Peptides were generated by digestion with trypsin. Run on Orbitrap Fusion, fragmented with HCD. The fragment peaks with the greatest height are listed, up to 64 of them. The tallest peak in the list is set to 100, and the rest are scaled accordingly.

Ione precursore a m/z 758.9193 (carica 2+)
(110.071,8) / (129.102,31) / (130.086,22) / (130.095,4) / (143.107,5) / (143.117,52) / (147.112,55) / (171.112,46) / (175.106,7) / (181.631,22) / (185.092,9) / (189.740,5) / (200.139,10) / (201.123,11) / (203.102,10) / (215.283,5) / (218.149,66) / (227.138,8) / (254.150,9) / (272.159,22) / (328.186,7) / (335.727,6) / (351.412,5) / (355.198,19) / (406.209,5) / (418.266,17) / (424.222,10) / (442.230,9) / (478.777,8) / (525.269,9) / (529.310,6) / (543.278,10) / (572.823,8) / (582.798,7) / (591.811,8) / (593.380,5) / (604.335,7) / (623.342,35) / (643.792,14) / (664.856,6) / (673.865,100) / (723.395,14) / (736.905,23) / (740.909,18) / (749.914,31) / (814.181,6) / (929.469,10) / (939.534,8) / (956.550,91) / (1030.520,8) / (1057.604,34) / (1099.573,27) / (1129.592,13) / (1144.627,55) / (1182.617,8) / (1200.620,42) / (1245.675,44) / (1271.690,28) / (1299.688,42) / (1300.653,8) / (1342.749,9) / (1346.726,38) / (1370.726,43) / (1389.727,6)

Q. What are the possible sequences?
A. AVTTSTPVRGETVAK
Conf.: near certain

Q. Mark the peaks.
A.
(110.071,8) [?] / (129.102,31) [y1-H2O+] / (130.086,22) [y1-NH3+] / (130.095,4) [?] / (143.107,5) [?] / (143.117,52) [a2+] / (147.112,55) [y1+] / (171.112,46) [b2+] / (175.106,7) [internal-TT-CO] / (181.631,22) [?] / (185.092,9) [internal-TT-H2O] / (189.740,5) [?] / (200.139,10) [y2-H2O+] / (201.123,11) [y2-NH3+] / (203.102,10) [internal-TT] / (215.283,5) [?] / (218.149,66) [y2+] / (227.138,8) [?] / (254.150,9) [b3-H2O+] / (272.159,22) [b3+] / (328.186,7) [?] / (335.727,6) [?] / (351.412,5) [?] / (355.198,19) [b4-H2O+] / (406.209,5) [?] / (418.266,17) [y4+] / (424.222,10) [?] / (442.230,9) [b5-H2O+] / (478.777,8) [y9++] / (525.269,9) [?] / (529.310,6) [?] / (543.278,10) [b6-H2O+] / (572.823,8) [y11++] / (582.798,7) [?] / (591.811,8) [b12-H2O++] / (593.380,5) [?] / (604.335,7) [y6+] / (623.342,35) [y12++] / (643.792,14) [?] / (664.856,6) [y13-H2O++] / (673.865,100) [y13++] / (723.395,14) [y14++] / (736.905,23) [?] / (740.909,18) [?] / (749.914,31) [prec-H2O++] / (814.181,6) [?] / (929.469,10) [?] / (939.534,8) [y9-NH3+] / (956.550,91) [y9+] / (1030.520,8) [?] / (1057.604,34) [y10+] / (1099.573,27) [b11+] / (1129.592,13) [?] / (1144.627,55) [y11+] / (1182.617,8) [b12-H2O+] / (1200.620,42) [b12+] / (1245.675,44) [y12+] / (1271.690,28) [a13+] / (1299.688,42) [b13+] / (1300.653,8) [?] / (1342.749,9) [?] / (1346.726,38) [y13+] / (1370.726,43) [b14+] / (1389.727,6) [?]

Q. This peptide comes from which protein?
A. Glyceraldehyde-3-phosphate dehydrogenase GAPB, chloroplastic (GAPB, P25857), residues 67 to 81 (not unique: other genes encoding it, 2).